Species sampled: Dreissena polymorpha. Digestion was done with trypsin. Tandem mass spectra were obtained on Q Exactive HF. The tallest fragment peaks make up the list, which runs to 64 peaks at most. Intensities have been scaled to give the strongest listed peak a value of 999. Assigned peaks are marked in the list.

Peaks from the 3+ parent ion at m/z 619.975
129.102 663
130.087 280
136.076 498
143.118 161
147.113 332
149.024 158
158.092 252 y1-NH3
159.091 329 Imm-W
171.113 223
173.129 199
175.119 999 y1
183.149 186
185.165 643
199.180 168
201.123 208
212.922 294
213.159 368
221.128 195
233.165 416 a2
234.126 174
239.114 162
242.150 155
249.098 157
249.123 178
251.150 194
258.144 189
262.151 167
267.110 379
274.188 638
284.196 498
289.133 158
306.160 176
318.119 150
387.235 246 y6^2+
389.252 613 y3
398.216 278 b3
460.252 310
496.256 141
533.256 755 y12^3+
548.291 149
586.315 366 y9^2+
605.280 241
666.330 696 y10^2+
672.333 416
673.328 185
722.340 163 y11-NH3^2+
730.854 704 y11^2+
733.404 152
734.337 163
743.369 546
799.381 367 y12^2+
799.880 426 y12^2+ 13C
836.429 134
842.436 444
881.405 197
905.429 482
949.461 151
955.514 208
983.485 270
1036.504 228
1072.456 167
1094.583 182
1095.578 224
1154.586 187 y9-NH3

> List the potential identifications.
FLHEC[+57.0215]PWDRLDTLR
Confidence in the match: 99%
Another precursor seems to contribute: GIILVAPDTSPR [z=2] - b2 171.113, b3 284.196, y4 460.252, y6 672.333, y7 743.369, y8 842.436